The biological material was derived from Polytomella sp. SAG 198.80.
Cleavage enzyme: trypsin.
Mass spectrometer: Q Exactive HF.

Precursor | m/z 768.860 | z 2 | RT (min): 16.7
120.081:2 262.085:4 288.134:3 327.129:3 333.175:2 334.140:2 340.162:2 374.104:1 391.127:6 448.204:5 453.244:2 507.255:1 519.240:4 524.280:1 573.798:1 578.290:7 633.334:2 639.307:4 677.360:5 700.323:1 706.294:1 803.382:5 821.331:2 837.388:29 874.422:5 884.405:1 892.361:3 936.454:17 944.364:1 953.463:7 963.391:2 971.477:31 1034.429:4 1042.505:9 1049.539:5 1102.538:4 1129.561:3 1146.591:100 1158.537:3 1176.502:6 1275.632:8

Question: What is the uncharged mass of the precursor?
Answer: 1535.705 Da, i.e. (m/z − 1.00728) × 2.

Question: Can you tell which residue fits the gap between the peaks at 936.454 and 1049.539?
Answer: Taking the difference yields 113.085, in agreement with leucine or isoleucine (L/I), residue mass 113.084.

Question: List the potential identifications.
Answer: M[+15.9949]NEPLVC[+57.0215]VSTTNR
Conf.: 0.99

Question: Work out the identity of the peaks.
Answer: {"b(2)+": 262.085, "b(3)-CH4SO+": 327.129, "b(3)-NH3+": 374.104, "b(3)+": 391.127, "y(10)++": 573.798, "y(5)+": 578.290, "y(6)+": 677.360, "y(7)+": 837.388, "y(8)+": 936.454, "y(9)+": 1049.539, "y(10)-NH3+": 1129.561, "y(10)+": 1146.591, "y(11)+": 1275.632}

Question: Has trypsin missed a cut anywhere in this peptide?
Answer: Missed sites: 0.